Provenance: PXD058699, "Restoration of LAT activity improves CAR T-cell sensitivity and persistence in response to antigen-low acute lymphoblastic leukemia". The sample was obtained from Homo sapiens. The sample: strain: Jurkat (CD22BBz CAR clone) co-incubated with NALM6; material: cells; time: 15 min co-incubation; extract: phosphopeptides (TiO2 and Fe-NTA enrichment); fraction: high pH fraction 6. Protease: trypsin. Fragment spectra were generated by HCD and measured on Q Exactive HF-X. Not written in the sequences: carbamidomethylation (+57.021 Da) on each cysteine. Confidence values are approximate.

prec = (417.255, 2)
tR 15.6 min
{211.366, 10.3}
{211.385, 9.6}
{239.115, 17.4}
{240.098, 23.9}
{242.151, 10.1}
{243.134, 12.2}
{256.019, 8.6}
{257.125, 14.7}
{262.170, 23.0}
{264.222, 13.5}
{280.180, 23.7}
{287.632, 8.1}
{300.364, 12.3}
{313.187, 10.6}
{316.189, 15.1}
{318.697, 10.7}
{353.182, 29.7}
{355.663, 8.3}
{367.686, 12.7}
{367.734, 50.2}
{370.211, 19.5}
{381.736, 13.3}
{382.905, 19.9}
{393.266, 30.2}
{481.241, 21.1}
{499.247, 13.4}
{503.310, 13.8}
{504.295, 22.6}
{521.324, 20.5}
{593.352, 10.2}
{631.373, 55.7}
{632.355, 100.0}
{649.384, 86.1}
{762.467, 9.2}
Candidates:
#1 ALGAQIEK[Label:2H(4)], 0.99
Calculated monoisotopic mass: 832.4956 Da | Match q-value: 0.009 | Neutral mass: 832.495 Da
Assigned peaks:
632.355  y6-NH3
649.384  y6
631.373  y6-H2O
393.266  y3
280.180  y2
262.170  y2-H2O
504.295  y4-NH3
521.324  y4
370.211  internal LGAQ
316.189  y6-H2O(2+)
257.125  internal GAQ
503.310  y4-H2O
381.736  y7(2+)
243.134  internal IE
313.187  b4
242.151  b3
762.467  y7